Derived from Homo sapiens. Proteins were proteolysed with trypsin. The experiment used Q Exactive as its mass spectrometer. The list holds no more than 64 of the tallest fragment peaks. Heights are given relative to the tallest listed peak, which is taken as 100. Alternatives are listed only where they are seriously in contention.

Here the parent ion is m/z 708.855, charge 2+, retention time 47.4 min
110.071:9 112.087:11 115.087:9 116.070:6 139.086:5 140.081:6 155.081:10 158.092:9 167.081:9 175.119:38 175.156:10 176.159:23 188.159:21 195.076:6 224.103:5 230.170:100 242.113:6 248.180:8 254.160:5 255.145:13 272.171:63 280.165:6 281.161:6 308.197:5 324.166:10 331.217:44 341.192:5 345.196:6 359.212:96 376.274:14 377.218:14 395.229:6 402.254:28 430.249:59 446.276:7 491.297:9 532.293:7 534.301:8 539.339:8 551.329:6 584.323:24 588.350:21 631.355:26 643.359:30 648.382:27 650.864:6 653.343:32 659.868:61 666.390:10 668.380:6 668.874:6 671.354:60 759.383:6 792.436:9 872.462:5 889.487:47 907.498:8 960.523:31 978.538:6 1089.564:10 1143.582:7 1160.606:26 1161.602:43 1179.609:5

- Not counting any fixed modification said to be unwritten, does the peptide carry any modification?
  Yes (a TMT 6/10/11-plex tag on the N-terminus and phosphorylation on S9).

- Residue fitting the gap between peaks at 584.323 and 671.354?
  The residue matching the gap of 87.031 is serine (S), residue mass 87.032.

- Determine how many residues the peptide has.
  11 residues in total.

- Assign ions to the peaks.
  y1+ +R = 175.119, y2+ +P = 272.171, b1+ +[TMT6plex]-E = 359.212, b2+ +A = 430.249, b4+ +PG = 584.323, b5+ +S = 671.354, b8+ +PPL = 978.538, y1-NH3+ = 158.092, y2-H2O+ = 254.160, y2-NH3+ = 255.145, y3-H3PO4+ = 341.192, y5-H3PO4+ = 551.329, y6-H3PO4+ = 648.382, y8-H3PO4+ = 792.436, y9-H3PO4+ = 889.487, b5-H2O+ = 653.343, b8-H2O+ = 960.523, a1+ = 331.217, a2+ = 402.254, a5+ = 643.359, prec-H3PO4++ = 659.868, int. PG = 155.081, int. PGS-H2O = 224.103, int. PGS = 242.113, int. PPL = 308.197, int. SPPL = 395.229, Imm-R-NH3 = 112.087, tag ion = 230.170

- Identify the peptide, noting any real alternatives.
  [TMT6plex]-EAPGSPPLS[Phospho]PR
Reliability: very strong

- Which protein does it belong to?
  B-cell CLL/lymphoma 9-like protein (BCL9L, Q86UU0), residues 17 to 27.